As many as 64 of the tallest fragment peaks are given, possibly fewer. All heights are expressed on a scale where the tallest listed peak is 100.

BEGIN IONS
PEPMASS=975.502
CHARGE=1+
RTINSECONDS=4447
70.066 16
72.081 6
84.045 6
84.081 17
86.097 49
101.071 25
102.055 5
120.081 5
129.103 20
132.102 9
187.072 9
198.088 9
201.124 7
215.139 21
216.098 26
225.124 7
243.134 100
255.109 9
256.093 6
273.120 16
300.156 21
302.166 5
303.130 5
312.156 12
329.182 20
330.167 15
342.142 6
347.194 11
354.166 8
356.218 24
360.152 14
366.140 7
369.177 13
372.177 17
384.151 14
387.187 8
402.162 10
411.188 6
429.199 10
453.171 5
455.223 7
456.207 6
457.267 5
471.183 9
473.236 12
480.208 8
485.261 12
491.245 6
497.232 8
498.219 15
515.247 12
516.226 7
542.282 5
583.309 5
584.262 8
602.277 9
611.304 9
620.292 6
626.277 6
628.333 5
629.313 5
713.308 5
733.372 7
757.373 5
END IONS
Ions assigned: 243.134 b2, 86.097 imm L/I, 101.071 imm Q, 356.218 b3, 300.156 internal LEG, 215.139 a2, 329.182 y3-H2O, 372.177 internal ELE, 273.120 internal GSQ, 360.152 internal GSQS, 473.236 y5-H2O, 485.261 b4, 347.194 y3, 402.162 internal EGSQ, 429.199 internal ELEG, 611.304 b6-H2O, 255.109 internal GSQ-H2O, 132.102 y1, 602.277 y6-H2O, 387.187 internal LEGS, 354.166 internal ELE-H2O, 733.372 y7, 201.124 y2-H2O, 84.045 imm E-H2O, 491.245 y5, 620.292 y6, 457.267 a4, 542.282 b5, 757.373 b7, 303.130 internal SQS, 629.313 b6, 102.055 imm E
Candidate peptides:
1) IELEGSQSL (99%)
Modified residues: none; Chemical formula: C41H70N10O17; Monoisotopic mass: 974.4920 Da; Explained intensity: 61%; Protein match: Active breakpoint cluster region-related protein (ABR, Q12979); Taxon: Homo sapiens

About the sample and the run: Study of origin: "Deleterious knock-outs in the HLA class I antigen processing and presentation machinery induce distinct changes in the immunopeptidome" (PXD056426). Species: Homo sapiens. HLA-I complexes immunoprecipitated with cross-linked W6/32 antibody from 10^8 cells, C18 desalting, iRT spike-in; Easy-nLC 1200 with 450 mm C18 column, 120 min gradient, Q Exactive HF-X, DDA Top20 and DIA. There was no protease digestion in this experiment. Fragment ions were generated by HCD.